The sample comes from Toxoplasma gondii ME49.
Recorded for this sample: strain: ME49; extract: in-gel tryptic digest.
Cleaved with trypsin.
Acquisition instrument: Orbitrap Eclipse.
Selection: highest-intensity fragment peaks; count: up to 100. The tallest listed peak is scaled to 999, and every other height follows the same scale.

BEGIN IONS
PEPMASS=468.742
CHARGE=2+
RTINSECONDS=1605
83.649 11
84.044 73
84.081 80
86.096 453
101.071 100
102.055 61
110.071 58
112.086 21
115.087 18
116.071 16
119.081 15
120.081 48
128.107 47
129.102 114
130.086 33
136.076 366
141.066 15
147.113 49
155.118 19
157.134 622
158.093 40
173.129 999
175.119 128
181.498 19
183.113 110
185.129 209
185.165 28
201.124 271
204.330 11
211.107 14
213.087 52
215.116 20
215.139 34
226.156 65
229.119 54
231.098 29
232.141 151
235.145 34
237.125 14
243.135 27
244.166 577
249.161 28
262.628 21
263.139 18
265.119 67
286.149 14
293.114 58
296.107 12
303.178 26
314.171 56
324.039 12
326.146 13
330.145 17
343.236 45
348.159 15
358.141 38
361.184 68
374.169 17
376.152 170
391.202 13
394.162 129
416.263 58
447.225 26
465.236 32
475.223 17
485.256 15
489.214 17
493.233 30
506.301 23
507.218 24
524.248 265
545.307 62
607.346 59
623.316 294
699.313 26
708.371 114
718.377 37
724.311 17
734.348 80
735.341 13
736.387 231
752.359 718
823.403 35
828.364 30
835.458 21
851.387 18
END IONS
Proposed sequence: AIEVYEGR
Reliability: secure, 99%
Lower-ranked matches: none close
Elemental formula: C41H65N11O14; Calculated monoisotopic mass: 935.4712 Da; Matched intensity: 48%; Bond coverage: 6 of 7; Source protein: RNA recognition motif-containing protein (TGME49_291330, A0A125YM76); Observed mass: 935.469 Da; Residues the ladder does not order: A1-I2
Annotation: 175.119 y1; 232.141 y2; 361.184 y3; 524.248 y4; 262.628 y4 2+; 623.316 y5; 752.359 y6; 185.129 b2; 314.171 b3; 158.093 y1-NH3; 215.116 y2-NH3; 507.218 y4-NH3; 734.348 y6-H2O; 157.134 a2; 211.107 internal-EV-H2O; 215.139 internal-IE-CO; 229.119 internal-EV; 235.145 internal-VY-CO; 243.135 internal-IE; 263.139 internal-VY; 265.119 internal-YE-CO; 293.114 internal-YE; 84.044 immonium E-H2O; 86.096 immonium L/I; 102.055 immonium E; 112.086 immonium R-NH3; 136.076 immonium Y
Apparently also in the isolation window: TVETYVPK (2+, m/z 468.76): 147.113 y1; 201.124 b2; 244.166 y2; 343.236 y3; 506.301 y4; 607.346 y5; 736.387 y6; 835.458 y7